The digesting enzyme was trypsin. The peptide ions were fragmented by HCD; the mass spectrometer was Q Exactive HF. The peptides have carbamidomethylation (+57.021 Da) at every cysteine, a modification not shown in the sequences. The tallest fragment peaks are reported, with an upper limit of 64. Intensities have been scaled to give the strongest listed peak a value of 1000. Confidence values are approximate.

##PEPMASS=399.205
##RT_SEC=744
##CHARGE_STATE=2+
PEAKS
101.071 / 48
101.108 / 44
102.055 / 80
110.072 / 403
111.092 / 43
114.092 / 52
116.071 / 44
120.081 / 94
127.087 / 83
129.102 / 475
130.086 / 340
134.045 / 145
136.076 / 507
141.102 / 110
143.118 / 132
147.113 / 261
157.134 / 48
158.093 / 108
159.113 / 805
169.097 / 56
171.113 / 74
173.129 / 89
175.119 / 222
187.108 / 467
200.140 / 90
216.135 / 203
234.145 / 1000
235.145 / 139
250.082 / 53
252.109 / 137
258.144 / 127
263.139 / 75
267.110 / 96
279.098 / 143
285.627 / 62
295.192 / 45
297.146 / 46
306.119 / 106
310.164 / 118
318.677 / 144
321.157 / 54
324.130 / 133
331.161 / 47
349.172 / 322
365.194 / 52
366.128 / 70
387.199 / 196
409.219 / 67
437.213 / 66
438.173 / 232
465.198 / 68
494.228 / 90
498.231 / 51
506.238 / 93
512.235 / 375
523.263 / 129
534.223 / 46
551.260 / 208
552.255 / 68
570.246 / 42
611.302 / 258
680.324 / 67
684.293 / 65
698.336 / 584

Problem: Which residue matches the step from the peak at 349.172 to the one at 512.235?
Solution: The gap amounts to 163.063; the matching residue is tyrosine (Y) at residue mass 163.063.

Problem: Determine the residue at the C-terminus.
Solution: K (lysine).

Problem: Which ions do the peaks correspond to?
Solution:
101.108	imm K
129.102	y1-H2O+
130.086	y1-NH3+
136.076	imm Y
147.113	y1+
159.113	a2+
169.097	b2-H2O+
187.108	b2+
216.135	y2-H2O+
234.145	y2+
235.145	internal VY-CO
263.139	internal VY
279.098	internal YD
331.161	y3-H2O+
349.172	y3+
366.128	internal YDS
465.198	internal SVYD
494.228	y4-H2O+
512.235	y4+
611.302	y5+
680.324	y6-H2O+
698.336	y6+

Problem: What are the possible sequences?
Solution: VSVYDSK (almost certain, 99%)

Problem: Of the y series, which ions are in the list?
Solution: y1, y2, y3, y4, y5 and y6.

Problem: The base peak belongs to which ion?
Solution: The peak at m/z 234.145 comes from y2+, that is, the last 2 residues (SK), charge 1+.

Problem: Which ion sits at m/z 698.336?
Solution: For m/z 698.336, the assignment is y6+: the last 6 residues (SVYDSK), charge 1+.